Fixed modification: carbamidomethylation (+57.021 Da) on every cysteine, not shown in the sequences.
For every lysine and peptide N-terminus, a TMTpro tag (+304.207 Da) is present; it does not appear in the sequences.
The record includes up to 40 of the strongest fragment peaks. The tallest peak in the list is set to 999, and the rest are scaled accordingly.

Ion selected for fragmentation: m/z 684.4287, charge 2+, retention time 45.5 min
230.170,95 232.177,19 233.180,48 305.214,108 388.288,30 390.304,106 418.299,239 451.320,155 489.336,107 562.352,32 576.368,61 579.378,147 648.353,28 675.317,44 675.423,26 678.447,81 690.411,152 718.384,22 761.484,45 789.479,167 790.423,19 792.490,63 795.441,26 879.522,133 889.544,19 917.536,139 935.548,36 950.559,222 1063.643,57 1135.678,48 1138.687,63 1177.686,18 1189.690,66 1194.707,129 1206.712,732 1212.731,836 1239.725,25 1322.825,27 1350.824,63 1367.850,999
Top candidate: IASNVQK
Confidence in the match: 0.99
Other possibilities: n/a
Monoisotopic mass: 1366.8429 Da
Mass error: -0.1 ppm
Cleavages seen: 6 of 6
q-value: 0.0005
Residues the ladder does not order: none
Fragment annotation: y1 451.320; y2 579.378; y3 678.447; y4 792.490; y5 879.522; y6 950.559; b1 418.299; b2 489.336; b3 576.368; b4 690.411; b5 789.479; b6 917.536; y2-NH3 562.352; a1 390.304; a5 761.484; a6 889.544; parent-H2O++ 675.423; parent 1367.850; whole tag 305.214

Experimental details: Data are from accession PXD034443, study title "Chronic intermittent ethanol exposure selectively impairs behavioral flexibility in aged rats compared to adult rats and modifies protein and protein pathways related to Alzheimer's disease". The sample material stems from Rattus norvegicus. Proteins were cut into peptides with trypsin. Instrument for these spectra: Q Exactive HF.